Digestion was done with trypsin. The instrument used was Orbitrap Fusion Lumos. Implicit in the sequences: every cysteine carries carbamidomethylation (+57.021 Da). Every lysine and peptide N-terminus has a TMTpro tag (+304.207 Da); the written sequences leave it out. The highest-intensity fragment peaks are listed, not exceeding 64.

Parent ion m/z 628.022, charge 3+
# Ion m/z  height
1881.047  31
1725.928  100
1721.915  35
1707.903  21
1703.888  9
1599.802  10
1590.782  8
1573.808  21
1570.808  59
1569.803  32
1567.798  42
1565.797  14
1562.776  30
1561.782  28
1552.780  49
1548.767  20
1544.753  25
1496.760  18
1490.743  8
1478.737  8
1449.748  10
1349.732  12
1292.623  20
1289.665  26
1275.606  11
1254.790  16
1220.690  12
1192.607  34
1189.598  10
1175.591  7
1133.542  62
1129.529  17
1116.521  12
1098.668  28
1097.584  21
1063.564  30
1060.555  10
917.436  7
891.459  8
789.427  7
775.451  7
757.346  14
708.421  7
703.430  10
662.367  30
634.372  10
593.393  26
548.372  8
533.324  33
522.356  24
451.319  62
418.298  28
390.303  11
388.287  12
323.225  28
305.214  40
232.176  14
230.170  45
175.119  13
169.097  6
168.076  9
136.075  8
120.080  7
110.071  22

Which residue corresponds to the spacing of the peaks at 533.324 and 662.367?
The two peaks differ by 129.043; this matches glutamate (E), residue mass 129.043.

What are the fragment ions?
451.319 y1 +K, 522.356 y2 +A, 593.393 y3 +A, 708.421 y4 +D, 1220.690 y8, 1349.732 y9 +E, 418.298 b1 +L, 533.324 b2 +D, 662.367 b3 +E, 775.451 b4 +L, 1289.665 b8, 390.303 a1, 634.372 a3, 305.214 whole tag

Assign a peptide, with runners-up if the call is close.
LDELRDQDAAK (99%)

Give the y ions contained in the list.
y1, y2, y3, y4, y8 and y9.

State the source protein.
Surfeit locus protein 6 (Surf6, P70279), residues 244 to 254.

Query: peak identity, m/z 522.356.
The signal at m/z 522.356 corresponds to y2, namely the last 2 residues (AK), charge 1+.